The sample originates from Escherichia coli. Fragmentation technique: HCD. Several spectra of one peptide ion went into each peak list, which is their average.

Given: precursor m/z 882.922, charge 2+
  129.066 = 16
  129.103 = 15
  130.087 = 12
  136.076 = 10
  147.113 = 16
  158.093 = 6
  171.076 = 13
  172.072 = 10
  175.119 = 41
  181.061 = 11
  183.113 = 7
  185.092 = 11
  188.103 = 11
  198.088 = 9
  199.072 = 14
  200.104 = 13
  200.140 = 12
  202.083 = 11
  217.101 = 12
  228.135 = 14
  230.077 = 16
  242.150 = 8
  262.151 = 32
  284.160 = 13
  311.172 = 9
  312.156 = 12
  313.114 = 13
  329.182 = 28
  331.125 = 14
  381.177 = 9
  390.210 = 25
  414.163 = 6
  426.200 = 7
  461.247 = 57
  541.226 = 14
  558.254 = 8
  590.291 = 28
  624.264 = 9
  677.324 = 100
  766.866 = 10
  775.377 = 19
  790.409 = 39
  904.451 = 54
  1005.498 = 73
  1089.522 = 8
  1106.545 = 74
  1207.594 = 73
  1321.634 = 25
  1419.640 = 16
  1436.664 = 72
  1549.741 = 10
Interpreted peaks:
158.093  y_1-NH3
175.119  y_1
188.103  a_2
198.088  b_2-H2O
199.072  b_2-NH3
200.104  internal AQ
200.140  internal NL-CO
202.083  internal N[Deamidated]N-CO
228.135  internal NL
230.077  internal N[Deamidated]N
262.151  y_2
311.172  b_3-H2O
312.156  b_3-NH3
313.114  internal N[Deamidated]NT-H2O
329.182  b_3
331.125  internal N[Deamidated]NT
390.210  y_3
426.200  b_4-H2O
461.247  y_4
541.226  b_5-NH3
558.254  b_5
590.291  y_5
677.324  y_6
766.866  y_14-NH3 2+
775.377  y_14 2+
790.409  y_7
904.451  y_8
1005.498  y_9
1089.522  y_10-NH3
1106.545  y_10
1207.594  y_11
1321.634  y_12
1419.640  y_13-NH3
1436.664  y_13
1549.741  y_14
Top hit: TNLN[Deamidated]NTTTNLSEAQSR
Estimated confidence: very likely
Runners-up: TNLNN[Deamidated]TTTNLSEAQSR (long shot)
Too few site-determining ions to place the modification firmly.
PTMs: deamidation on N4
Chemical formula: C69H117N23O31
Share of listed intensity explained: 84%
Source protein: Flagellin (fliC, P04949)
Position in protein: 440-455
Order not shown by the fragments: T1-N2